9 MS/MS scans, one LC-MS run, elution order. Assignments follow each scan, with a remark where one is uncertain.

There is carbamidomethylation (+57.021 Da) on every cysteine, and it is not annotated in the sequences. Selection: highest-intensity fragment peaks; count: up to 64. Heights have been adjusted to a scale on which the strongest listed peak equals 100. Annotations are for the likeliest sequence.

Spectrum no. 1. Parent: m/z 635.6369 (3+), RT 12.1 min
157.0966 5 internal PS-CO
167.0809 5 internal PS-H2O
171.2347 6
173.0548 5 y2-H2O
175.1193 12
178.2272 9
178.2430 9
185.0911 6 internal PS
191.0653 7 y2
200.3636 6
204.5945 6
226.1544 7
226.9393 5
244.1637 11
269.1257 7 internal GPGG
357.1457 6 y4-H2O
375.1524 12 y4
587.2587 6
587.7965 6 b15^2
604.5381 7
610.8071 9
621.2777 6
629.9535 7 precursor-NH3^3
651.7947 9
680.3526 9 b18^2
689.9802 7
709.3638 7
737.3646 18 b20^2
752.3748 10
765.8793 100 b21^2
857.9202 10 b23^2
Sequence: KGPGPGGPGGAGGARGGAGGGPSGD (confidence 60%)
Precursor neutral mass: 1903.889 Da

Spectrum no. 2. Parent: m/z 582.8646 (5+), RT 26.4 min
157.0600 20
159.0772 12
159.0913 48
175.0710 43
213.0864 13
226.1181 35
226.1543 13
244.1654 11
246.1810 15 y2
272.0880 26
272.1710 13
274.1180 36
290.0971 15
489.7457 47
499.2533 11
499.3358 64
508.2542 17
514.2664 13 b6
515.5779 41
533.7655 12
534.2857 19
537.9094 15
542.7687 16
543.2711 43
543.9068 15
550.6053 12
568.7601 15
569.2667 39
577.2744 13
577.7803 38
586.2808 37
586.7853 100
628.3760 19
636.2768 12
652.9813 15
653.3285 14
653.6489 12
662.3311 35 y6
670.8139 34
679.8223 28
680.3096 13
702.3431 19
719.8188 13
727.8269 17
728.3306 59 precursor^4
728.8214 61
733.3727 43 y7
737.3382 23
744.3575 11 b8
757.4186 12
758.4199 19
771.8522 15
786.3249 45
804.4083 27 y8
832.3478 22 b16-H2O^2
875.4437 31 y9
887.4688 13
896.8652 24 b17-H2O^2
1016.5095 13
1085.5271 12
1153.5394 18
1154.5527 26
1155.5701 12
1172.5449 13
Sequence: KAEGAGTEEEGT(ph)PKESEPQAAADATEVK (confidence 60%); else KAEGAGT(ph)EEEGTPKESEPQAAADATEVK (confidence 15%); else KAEGAGTEEEGTPKES(ph)EPQAAADATEVK (confidence 15%)
Same sequence; the site is what is uncertain.
Source protein: Brain acid soluble protein 1 (Basp1, Q91XV3)
Location: 25-52
Precursor neutral mass: 2909.287 Da

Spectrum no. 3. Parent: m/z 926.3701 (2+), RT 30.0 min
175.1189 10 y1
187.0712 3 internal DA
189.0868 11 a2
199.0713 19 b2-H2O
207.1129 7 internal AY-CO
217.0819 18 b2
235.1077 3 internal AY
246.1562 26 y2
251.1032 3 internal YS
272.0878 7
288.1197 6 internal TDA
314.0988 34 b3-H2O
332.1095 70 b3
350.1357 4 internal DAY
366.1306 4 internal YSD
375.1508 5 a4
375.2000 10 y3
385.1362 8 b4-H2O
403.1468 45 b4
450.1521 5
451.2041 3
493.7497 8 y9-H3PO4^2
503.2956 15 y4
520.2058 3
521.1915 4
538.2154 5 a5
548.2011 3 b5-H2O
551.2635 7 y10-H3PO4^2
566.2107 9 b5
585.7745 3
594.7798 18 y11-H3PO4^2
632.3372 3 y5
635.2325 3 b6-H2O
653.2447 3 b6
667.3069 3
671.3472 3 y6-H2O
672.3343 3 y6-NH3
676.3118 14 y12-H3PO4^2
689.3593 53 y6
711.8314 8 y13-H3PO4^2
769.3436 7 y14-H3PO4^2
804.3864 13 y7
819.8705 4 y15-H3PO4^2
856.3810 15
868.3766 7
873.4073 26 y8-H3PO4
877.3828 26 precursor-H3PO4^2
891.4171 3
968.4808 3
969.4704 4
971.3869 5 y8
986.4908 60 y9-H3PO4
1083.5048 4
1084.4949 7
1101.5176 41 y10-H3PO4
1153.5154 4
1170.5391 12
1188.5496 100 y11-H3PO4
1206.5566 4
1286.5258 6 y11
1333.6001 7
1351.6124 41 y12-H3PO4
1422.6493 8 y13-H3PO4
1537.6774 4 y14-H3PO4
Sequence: DTDAYSDLS(ph)DGEKEAR (confidence 99%)
Source protein: Protein FAM131B (Fam131b, Q3TY60)
Location: 109-124
Precursor neutral mass: 1850.726 Da

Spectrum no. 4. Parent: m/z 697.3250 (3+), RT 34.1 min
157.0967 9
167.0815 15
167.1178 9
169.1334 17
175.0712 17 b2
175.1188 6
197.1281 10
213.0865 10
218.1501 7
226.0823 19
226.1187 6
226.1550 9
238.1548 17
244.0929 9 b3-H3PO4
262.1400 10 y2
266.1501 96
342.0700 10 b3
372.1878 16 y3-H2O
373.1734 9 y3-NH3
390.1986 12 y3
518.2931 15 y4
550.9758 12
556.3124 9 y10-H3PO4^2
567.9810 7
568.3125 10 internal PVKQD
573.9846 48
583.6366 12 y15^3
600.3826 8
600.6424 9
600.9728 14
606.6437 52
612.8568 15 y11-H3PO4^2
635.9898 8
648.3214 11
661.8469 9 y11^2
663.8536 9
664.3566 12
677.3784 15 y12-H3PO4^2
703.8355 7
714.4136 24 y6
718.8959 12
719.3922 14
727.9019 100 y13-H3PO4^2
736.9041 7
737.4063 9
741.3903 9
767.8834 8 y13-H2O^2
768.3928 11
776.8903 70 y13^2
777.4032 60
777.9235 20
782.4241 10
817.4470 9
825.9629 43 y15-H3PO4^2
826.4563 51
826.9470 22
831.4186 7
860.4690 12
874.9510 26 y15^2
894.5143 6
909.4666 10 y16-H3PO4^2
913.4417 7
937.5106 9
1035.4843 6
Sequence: SSS(ph)PVTELTARS(ph)PVKQDK (confidence 80%); else SSS(ph)PVTELT(ph)ARSPVKQDK (confidence 15%)
Same sequence; the site is what is uncertain.
Source protein: Serine/arginine repetitive matrix protein 2 (Srrm2, Q8BTI8)
Location: 1066-1083
Precursor neutral mass: 2088.953 Da

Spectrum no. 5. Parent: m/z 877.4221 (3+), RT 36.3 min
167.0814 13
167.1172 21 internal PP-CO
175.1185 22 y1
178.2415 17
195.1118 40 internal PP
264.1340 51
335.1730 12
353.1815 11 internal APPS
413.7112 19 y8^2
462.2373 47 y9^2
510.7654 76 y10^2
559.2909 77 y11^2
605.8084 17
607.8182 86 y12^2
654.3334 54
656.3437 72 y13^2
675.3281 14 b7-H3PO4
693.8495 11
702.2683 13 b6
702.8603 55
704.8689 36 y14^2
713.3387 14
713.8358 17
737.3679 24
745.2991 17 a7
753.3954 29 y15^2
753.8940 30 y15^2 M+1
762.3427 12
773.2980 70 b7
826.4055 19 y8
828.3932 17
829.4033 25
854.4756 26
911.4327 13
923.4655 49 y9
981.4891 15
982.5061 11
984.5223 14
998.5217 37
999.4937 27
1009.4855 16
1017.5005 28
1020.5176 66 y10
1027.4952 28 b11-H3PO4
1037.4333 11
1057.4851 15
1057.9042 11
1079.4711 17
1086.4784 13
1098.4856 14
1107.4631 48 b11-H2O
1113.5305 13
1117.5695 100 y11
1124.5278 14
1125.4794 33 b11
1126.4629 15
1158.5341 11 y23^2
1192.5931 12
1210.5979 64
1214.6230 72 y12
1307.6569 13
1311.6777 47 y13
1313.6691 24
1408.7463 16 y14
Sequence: ARSS(ph)YGAPPSAPPPPPPPPPQGGSQR (confidence 45%); else ARS(ph)SYGAPPSAPPPPPPPPPQGGSQR (confidence 40%)
Same sequence; the site is what is uncertain.
Source protein: Transmembrane protein 121B (Tmem121b, Q99MX7)
Location: 525-550
Precursor neutral mass: 2629.244 Da

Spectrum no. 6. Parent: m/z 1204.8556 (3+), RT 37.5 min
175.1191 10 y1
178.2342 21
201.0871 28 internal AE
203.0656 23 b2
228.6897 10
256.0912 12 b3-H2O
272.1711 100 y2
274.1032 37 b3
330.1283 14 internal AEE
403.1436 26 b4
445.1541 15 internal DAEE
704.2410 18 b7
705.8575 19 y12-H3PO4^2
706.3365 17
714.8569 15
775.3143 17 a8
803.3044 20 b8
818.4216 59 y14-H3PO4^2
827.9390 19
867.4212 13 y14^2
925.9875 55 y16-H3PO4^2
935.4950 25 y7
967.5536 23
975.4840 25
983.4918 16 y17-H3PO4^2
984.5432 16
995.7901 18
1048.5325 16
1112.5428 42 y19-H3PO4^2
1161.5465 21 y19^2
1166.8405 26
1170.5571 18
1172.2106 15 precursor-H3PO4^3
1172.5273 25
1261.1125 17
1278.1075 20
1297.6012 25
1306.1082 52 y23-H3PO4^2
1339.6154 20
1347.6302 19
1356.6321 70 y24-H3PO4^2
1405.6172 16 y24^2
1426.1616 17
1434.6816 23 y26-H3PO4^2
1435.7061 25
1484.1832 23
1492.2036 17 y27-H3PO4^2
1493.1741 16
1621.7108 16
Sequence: SDAEEDGVTGSQDEEDSKPKAEEDEILNRS(ph)PR (confidence 98%)
Source protein: Calnexin (Canx, P35564)
Location: 553-584
Precursor neutral mass: 3611.545 Da

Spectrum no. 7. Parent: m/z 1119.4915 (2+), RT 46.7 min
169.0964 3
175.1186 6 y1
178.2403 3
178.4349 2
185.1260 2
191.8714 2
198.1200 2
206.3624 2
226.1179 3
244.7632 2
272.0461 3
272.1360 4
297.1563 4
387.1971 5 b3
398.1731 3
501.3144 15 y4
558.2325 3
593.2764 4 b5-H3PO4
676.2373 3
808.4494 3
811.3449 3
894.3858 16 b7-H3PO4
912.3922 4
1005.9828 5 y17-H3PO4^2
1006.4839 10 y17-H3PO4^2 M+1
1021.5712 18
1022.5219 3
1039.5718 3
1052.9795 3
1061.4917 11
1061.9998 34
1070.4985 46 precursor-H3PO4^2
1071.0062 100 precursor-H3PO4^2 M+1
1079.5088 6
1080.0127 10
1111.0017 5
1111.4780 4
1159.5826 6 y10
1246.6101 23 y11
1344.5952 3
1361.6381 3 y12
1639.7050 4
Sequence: ETRHS(ph)WDSPAFNNDVVQR (confidence 80%); else ETRHSWDS(ph)PAFNNDVVQR (confidence 5%)
Same sequence; the site is what is uncertain.
Source protein: IQ motif and SEC7 domain-containing protein 2 (Iqsec2, Q5DU25)
Location: 727-744
Precursor neutral mass: 2236.968 Da

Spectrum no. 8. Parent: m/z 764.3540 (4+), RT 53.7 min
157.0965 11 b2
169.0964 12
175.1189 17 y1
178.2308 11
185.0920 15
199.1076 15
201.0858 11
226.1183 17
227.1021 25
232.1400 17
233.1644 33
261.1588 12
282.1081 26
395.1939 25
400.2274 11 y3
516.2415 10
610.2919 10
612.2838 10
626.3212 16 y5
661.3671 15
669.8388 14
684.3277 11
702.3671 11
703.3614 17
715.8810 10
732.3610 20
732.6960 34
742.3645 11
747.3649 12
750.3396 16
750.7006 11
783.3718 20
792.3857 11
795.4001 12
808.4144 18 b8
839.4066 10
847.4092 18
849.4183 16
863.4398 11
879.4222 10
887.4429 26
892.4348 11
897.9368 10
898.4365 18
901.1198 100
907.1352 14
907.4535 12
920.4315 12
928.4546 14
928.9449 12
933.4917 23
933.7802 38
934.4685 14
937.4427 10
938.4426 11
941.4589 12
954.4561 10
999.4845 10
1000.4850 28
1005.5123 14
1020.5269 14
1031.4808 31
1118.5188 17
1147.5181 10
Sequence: VGDPPQTLPEEPMEVQGAERTS(ph)PEPQR (confidence 45%); else VGDPPQT(ph)LPEEPMEVQGAERTSPEPQR (confidence 5%); else VGDPPQTLPEEPMEVQGAERT(ph)SPEPQR (confidence 5%)
Same sequence; the site is what is uncertain.
Precursor neutral mass: 3053.387 Da

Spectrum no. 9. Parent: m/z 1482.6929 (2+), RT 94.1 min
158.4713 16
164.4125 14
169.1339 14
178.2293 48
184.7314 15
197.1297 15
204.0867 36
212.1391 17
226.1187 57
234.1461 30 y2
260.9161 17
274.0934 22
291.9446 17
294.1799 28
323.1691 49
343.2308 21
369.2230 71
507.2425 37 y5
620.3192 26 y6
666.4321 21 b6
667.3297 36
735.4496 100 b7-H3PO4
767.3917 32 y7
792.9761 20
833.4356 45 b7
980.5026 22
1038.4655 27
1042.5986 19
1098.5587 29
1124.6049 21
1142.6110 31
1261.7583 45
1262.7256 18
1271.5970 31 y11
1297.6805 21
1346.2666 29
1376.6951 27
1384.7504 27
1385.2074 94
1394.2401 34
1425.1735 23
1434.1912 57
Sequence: VLSPLRS(ph)PPLLGSES(ph)PYEDFLSADSK (confidence 70%); else VLSPLRS(ph)PPLLGS(ph)ESPYEDFLSADSK (confidence 15%)
Same sequence; the site is what is uncertain.
Source protein: Microtubule-associated protein 1B (Map1b, P14873)
Location: 1389-1414
Precursor neutral mass: 2963.371 Da

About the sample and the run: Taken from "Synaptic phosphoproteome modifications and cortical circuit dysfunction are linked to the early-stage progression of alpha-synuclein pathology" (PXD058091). The sample was prepared from Mus musculus. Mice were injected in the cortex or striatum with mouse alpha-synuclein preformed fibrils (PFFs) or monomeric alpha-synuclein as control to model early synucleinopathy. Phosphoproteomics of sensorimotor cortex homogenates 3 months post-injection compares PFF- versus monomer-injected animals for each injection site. The peptides result from digestion with trypsin. Peptides were fragmented with HCD and the spectra were recorded on Orbitrap Fusion Lumos.